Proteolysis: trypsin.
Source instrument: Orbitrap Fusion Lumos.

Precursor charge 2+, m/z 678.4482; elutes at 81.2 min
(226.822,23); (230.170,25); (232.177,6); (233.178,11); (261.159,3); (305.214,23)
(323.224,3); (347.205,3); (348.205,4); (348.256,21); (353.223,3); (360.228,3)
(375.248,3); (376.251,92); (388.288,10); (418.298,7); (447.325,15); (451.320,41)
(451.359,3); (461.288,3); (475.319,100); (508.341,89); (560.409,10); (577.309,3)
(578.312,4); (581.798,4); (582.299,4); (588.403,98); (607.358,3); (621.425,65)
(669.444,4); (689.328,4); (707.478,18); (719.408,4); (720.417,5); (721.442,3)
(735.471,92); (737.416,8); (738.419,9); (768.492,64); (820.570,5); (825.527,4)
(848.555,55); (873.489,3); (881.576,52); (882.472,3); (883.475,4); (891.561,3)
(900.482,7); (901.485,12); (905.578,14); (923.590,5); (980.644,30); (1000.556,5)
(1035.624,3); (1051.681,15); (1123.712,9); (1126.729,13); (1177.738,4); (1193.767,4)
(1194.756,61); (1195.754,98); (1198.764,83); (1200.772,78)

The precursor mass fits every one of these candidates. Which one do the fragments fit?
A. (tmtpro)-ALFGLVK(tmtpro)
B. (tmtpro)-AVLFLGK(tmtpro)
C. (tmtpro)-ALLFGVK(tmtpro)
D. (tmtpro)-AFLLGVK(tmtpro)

B
b and y ions matched in the spectrum: 4 for A, 12 for B, 4 for C and 4 for D.

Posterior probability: 99%
Explained peaks: b2 475.32 | b3 588.40 | b1 376.25 | b4 735.47 | y2 508.34 | y3 621.43 | y4 768.49 | b5 848.56 | y5 881.58 | y1 451.32 | y6 980.64 | tag ion 305.21 | a1 348.26 | a4 707.48 | a2 447.33 | b6 905.58 | a3 560.41 | prec-H2O 2+ 669.44 | VLF internal 360.23 | LF internal 261.16